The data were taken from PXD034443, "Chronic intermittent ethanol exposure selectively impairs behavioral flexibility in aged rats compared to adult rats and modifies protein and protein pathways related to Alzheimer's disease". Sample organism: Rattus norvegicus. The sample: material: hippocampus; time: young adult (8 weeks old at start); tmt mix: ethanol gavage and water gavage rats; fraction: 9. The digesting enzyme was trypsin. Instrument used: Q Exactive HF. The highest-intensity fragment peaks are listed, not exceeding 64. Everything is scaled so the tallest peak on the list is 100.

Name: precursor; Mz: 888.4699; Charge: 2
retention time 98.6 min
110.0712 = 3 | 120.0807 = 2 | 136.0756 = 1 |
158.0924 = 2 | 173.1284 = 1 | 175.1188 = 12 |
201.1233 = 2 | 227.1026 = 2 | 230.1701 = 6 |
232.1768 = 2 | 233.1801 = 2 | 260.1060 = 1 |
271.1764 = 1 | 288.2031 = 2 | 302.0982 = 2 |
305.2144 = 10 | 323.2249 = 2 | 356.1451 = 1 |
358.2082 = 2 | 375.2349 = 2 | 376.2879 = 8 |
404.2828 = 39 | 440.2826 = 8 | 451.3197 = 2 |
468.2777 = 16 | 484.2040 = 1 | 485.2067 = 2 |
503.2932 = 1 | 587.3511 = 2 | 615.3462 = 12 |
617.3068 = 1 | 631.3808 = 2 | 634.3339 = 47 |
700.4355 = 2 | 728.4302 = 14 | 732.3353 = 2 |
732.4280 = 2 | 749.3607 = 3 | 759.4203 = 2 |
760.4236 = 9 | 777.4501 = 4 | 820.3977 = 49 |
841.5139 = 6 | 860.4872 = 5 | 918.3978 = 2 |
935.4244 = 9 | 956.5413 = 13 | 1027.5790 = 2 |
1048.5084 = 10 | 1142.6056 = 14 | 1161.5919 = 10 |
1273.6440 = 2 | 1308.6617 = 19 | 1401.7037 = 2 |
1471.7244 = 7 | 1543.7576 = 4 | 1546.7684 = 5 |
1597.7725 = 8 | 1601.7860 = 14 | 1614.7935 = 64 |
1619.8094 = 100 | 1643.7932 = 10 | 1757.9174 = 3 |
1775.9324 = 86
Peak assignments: y1 175.1188, y2 288.2031, y3 375.2349, y4 503.2932, y5 634.3339, y6 749.3607, y7 820.3977, y8 935.4244, y9 1048.5084, y10 1161.5919, y11 1308.6617, b1 468.2777, b2 615.3462, b3 728.4302, b4 841.5139, b5 956.5413, b6 1027.5790, b7 1142.6056, b8 1273.6440, b9 1401.7037, y1-17 158.0924, y2-17 271.1764, y3-17 358.2082, y5-17 617.3068, y6-17 732.3353, y8-17 918.3978, a1 440.2826, a2 587.3511, a3 700.4355, precursor 1775.9324, internal SL-28 173.1284, internal SL 201.1233, internal MQ 260.1060, internal DAD 302.0982, imm(F) 120.0807, imm(Y) 136.0756, intact tag 305.2144
First choice: (tmtpro)-YFLLDADMQSLR
Estimated confidence: 99%
Calculated mass: 1774.9248 Da | Precursor mass error: +0.2 ppm | Explained intensity: 55% | Bond coverage: 11 of 11 | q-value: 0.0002 | Protein match: Phosphoinositide phospholipase C (Plcl2, F1M324) | Residues: 163-174 | Organism: Rattus norvegicus | Observed mass: 1774.925 Da | Order taken from the database: none